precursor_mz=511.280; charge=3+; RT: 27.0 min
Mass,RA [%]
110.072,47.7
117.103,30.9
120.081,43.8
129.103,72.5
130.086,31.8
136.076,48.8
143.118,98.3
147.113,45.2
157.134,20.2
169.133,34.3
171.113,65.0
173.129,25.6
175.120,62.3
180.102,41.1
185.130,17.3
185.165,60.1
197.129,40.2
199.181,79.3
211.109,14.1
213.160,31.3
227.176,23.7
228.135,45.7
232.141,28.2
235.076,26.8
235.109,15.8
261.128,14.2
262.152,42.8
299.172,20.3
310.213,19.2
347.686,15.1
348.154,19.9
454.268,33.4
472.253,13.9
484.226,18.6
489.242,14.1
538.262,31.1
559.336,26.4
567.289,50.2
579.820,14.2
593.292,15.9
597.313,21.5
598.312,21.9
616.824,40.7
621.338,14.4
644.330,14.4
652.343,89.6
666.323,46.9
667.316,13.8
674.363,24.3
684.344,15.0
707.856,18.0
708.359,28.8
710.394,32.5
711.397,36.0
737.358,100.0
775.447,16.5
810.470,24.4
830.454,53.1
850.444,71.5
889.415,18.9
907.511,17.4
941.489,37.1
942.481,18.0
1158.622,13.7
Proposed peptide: ILM(ox)SLQGVDHFKK
Chance of being right: 0.99
Also possible: n/a
Modified residues: oxidation on M3 | Molecular formula: C69H114N18O19S | Share of listed intensity explained: 26% | Bonds covered: 6 of 12 | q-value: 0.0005 | Neutral mass: 1530.818 Da | Stretches of unproven order: S4-Q6, G7-V8, H10-K12
Peaks accounted for: [(147.113, "y1 +K"), (559.336, "y4 +HFK"), (674.363, "y5 +D"), (830.454, "y7 +GV"), (1158.622, "y10 +SLQ"), (579.820, "y10(2+)"), (227.176, "b2 +IL"), (129.103, "y1-H2O"), (130.086, "y1-NH3"), (941.489, "y8-NH3"), (644.330, "y11-H2O(2+)"), (310.213, "b3-CH4SO"), (199.181, "a2"), (299.172, "int LQG"), (110.072, "H immonium"), (120.081, "F immonium")]

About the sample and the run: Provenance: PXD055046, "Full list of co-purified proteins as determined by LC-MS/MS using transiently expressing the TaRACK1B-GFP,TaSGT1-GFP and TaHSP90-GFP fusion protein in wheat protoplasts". Taxon: Triticum aestivum. Sample details: material: protoplasts; genotype: transient expression of TaSGT1-GFP; treatment: bait TaSGT1-GFP; time: 16 h after transfection; extract: immunoprecipitation eluate. Enzyme used for proteolysis: trypsin. These are HCD spectra.